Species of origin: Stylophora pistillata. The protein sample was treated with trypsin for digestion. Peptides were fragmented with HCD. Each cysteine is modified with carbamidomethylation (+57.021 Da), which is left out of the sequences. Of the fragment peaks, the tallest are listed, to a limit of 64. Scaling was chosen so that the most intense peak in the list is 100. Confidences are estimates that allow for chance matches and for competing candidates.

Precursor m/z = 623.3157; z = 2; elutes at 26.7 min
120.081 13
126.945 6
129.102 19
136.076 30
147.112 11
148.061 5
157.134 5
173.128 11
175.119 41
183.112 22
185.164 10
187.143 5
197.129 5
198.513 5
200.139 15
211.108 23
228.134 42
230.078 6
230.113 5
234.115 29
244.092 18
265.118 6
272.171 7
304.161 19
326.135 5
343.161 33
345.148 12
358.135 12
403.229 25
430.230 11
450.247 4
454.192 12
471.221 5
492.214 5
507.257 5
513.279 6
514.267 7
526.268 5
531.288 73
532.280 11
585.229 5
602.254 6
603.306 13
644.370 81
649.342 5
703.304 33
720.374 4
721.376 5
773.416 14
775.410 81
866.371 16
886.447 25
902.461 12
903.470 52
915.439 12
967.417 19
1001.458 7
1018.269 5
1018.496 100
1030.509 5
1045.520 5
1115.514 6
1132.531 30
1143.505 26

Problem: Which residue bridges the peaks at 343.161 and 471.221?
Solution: The distance between the peaks is 128.060, which fits the residue mass of glutamine (Q), 128.059.

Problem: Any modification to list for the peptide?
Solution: Modifications to report: none.

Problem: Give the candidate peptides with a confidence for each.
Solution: LNDQMIQVER
Chance of being right: 0.99

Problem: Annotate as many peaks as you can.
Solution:
y8	1018.50
y5	644.37
y6	775.41
y4	531.29
y7	903.47
b2	228.13
y1	175.12
b3	343.16
y9	1132.53
y3	403.23
y7-NH3	886.45
b2-NH3	211.11
y2	304.16
internal DQ	244.09
a2	200.14
b4-NH3	454.19
internal NDQ	358.14
b5	602.25
internal ND	230.08
y9-NH3	1115.51
y4-H2O	513.28
b5-NH3	585.23
b3-NH3	326.14
b4	471.22

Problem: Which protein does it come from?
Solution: glutamate carboxypeptidase II (Naalad2, A0A2B4SRB4), residues 665 to 674.

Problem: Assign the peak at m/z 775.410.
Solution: Ion y6 is the peak at m/z 775.410: the last 6 residues (MIQVER), charge 1+.

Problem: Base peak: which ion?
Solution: The identity of the m/z 1018.496 peak is y8: the last 8 residues (DQMIQVER), charge 1+.

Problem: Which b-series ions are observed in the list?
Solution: b2, b3, b4 and b5.